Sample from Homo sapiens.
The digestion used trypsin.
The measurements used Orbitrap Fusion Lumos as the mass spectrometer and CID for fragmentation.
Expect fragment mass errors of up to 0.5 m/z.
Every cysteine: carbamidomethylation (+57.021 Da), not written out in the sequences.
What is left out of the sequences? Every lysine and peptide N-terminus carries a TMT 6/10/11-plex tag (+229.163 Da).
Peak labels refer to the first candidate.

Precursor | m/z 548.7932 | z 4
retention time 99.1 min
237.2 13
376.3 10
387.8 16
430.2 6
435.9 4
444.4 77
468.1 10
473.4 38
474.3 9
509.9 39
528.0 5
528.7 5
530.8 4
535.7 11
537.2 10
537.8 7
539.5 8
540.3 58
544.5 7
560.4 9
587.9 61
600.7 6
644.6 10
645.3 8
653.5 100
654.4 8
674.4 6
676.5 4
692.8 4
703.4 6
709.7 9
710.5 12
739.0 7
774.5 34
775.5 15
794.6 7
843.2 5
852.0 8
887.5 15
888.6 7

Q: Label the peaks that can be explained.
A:
ion	m/z
y1	376.3
y2	473.4
y2 2+	237.2
y8 2+	587.9
y9 2+	653.5
y10 2+	709.7
b2	430.2
b5	703.4
b6	774.5
b6 2+	387.8
b7	887.5
b7 2+	444.4
b8 2+	509.9
b9 2+	560.4
b11 2+	674.4
b12 2+	739.0
b13-H2O 2+	794.6
precursor-H2O 4+	544.5
y2 13C	474.3
b6 13C	775.5
b7 13C	888.6

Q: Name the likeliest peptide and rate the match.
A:
1. LSESGAIMTDLEENPK, probability 0.99

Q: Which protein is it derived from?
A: Phosducin-like protein 3 (PDCL3, Q9H2J4), residues 198 to 213.

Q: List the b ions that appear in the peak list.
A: b2, b5, b6, b7, b8, b9, b11 and b12.